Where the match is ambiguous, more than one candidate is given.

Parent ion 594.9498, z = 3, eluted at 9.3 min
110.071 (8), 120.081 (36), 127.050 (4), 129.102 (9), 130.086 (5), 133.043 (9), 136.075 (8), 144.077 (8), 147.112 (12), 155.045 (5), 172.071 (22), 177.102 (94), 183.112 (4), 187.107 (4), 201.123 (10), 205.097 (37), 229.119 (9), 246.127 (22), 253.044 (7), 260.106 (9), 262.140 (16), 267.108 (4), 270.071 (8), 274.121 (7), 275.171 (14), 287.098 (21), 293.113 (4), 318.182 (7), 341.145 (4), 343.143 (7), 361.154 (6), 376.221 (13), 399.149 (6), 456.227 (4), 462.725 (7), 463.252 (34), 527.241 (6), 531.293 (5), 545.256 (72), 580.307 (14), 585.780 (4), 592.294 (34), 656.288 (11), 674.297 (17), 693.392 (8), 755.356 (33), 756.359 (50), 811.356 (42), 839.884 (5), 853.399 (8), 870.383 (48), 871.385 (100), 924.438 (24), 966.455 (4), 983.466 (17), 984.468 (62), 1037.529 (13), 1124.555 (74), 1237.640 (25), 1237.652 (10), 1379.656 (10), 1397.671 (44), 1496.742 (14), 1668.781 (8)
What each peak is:
  147.11 y1
  262.14 y2
  545.26 y5
  674.30 y6
  811.36 y7
  924.44 y8
  462.73 y8^2
  1037.53 y9
  1124.56 y10
  1237.64 y11
  1397.67 y12
  1496.74 y13
  1668.78 y15
  172.07 b2
  287.10 b3
  129.10 y1-H2O
  130.09 y1-NH3
  527.24 y5-H2O
  656.29 y6-H2O
  1379.66 y12-H2O
  155.05 b2-NH3
  270.07 b3-NH3
  144.08 a2
  343.14 internal C(cam)IS-H2O
  361.15 internal C(cam)IS
  399.15 internal PGED
  110.07 imm(H)
  133.04 imm(C(cam))
Interpretation: NGDVC(cam)ISILHEPGEDK (firm, 99%)
Modified residues: carbamidomethylation on C5
Molecular formula: C74H119N21O28S
Calculated mass: 1781.8254 Da
Measured neutral mass: 1781.828 Da
Stretches of unproven order: P12-E14

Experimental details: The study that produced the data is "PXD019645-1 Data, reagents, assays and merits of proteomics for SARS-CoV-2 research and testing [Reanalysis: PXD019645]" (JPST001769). Proteolysis: trypsin. The instrument was Orbitrap Fusion Lumos.